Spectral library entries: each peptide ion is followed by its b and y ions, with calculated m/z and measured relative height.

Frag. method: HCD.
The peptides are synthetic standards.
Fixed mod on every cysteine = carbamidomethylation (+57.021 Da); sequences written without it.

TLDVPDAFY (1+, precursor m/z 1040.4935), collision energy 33
182.081 30 y_1
215.139 230 b_2
329.150 140 y_2
330.166 999 b_3
400.187 40 y_3
429.234 80 b_4
515.214 10 y_4
612.266 809 y_5
711.335 50 y_6
712.351 30 b_7
859.420 20 b_8

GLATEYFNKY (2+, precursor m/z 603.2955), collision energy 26
171.113 809 b_2
182.081 270 y_1
242.150 360 b_3
310.176 210 y_2
343.198 160 b_4
424.219 210 y_3
432.200 20 y_6++
472.240 90 b_5
482.724 100 y_7++
512.759 30 b_9++
518.243 120 y_8++
571.287 300 y_4
635.304 60 b_6
734.351 649 y_5
782.372 60 b_7
863.393 529 y_6
896.415 60 b_8
964.441 879 y_7
1024.510 90 b_9
1035.478 999 y_8

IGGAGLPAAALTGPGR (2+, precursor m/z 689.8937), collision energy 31
175.119 10 y_1
228.134 30 b_3
299.171 20 b_4
329.193 20 y_3
356.193 230 b_5
386.215 30 y_4
455.759 70 y_10++
469.277 60 b_6
487.262 40 y_5
600.346 30 y_6
671.383 40 y_7
742.421 50 y_8
813.458 30 y_9
910.510 999 y_10
1023.595 20 y_11
1080.616 70 y_12
1265.696 10 y_15

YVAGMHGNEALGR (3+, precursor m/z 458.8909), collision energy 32
175.119 80 y_1
232.140 80 y_2
263.139 130 b_2
345.224 70 y_3
416.262 160 y_4
427.217 899 y_8++
492.738 100 y_9++
521.248 190 y_10++
545.304 80 y_5
556.767 709 y_11++
606.301 110 y_12++
659.347 180 y_6
716.369 999 y_7
853.427 250 y_8
1041.489 30 y_10

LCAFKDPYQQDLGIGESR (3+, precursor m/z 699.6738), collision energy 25
175.119 10 y_1
262.151 100 y_2
274.122 559 b_2
345.159 170 b_3
366.206 20 y_7++
391.194 50 y_3
416.705 20 b_7++
448.215 400 y_4
487.749 40 y_9++
492.228 60 b_4
498.236 30 b_8++
551.778 60 y_10++
561.299 140 y_5
562.266 120 b_9++
618.321 779 y_6
620.323 60 b_5
626.295 80 b_10++
681.836 70 y_12++
683.808 300 b_11++
731.405 290 y_7
735.349 90 b_6
739.350 30 y_13++
740.350 80 b_12++
768.861 80 b_13++
803.397 130 y_14++
825.403 20 b_14++
832.402 20 b_7
846.432 330 y_8
876.931 250 y_15++
912.450 999 y_16++
974.490 280 y_9
992.465 160 y_17++
995.466 140 b_8
1102.549 70 y_10
1123.524 90 b_9
1251.583 10 b_10
1265.612 10 y_11
1362.665 60 y_12
1366.610 30 b_11
1477.692 30 y_13

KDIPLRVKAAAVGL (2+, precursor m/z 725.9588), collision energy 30
244.129 380 b_2
357.213 666 b_3
359.229 127 y_4
430.266 48 y_5
454.266 32 b_4
475.811 48 b_8++
501.303 48 y_6
511.329 63 b_9++
546.848 301 b_10++
547.856 143 y_11++
604.398 999 y_12++
629.398 48 y_7
631.901 127 b_12++
661.911 79 y_13++
723.451 48 b_6
822.520 63 b_7
884.568 16 y_9
950.615 159 b_8
1021.652 95 b_9
1092.689 174 b_10
1094.704 428 y_11
1207.788 111 y_12
1322.815 48 y_13

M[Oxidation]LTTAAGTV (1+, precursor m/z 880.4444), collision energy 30
219.134 110 y_2
261.127 999 b_2
362.174 539 b_3
534.259 310 b_5
605.296 250 b_6
662.318 140 b_7